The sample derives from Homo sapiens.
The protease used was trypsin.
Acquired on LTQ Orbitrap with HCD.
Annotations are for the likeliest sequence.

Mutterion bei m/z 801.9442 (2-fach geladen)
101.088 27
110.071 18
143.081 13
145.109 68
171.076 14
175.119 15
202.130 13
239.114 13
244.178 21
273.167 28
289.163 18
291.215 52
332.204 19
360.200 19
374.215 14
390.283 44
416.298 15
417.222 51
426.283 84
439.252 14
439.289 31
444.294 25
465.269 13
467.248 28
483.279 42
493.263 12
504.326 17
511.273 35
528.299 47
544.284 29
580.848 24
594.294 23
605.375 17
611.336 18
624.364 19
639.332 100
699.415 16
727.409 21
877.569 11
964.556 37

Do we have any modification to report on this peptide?
Yes, it bears an iTRAQ 4-plex tag on the N-terminus.

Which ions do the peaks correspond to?
| m/z | ion |
|---|---|
| 110.071 | imm. H |
| 145.109 | whole tag |
| 175.119 | y1 |
| 273.167 | b1 |
| 374.215 | b2 |
| 417.222 | b6++ |
| 483.279 | a3 |
| 493.263 | b3-H2O |
| 511.273 | b3 |
| 611.336 | a4 |
| 639.332 | b4 |
| 699.415 | y6 |
| 964.556 | y9 |

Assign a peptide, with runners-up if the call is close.
[iTRAQ4plex]-QTHQPPAPNSLIR
Estimated probability: 0.99
Alternative assignments: none

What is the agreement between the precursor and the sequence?
The m/z should be 801.9453 in theory, so the error is -1.3 ppm.

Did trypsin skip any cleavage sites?
There are none.

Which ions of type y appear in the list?
y1, y6 and y9.

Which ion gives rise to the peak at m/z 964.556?
The ion y9 gives the peak at m/z 964.556; it corresponds to the last 9 residues (PPAPNSLIR), charge 1+.